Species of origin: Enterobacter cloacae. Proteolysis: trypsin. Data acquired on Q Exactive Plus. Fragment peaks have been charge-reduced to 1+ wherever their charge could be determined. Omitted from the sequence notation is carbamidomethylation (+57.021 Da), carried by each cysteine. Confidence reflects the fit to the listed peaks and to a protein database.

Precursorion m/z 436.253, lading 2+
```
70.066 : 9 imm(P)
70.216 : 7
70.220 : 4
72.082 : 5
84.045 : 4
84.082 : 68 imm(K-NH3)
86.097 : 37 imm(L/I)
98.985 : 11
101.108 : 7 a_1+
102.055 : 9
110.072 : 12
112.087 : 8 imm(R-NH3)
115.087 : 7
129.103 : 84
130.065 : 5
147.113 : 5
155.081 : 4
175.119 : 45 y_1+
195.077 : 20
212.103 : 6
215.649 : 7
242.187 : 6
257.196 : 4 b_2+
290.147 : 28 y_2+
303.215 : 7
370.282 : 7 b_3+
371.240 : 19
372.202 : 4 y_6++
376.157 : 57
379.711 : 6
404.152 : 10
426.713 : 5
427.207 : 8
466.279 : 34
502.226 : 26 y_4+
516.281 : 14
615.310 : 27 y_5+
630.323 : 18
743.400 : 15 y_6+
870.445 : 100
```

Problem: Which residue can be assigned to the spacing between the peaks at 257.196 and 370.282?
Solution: Observed 113.086, residue mass 113.084, matched to leucine or isoleucine (L/I).

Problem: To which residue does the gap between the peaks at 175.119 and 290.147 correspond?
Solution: The gap is 115.028, which matches aspartate (D), residue mass 115.027.

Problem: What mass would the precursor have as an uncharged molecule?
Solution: The m/z less the proton mass (1.00728), all multiplied by 2, is 870.491 Da.

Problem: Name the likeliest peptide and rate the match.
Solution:
* KKLPDDR 0.99

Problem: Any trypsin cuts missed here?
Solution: 2 altogether: after K1 and K2.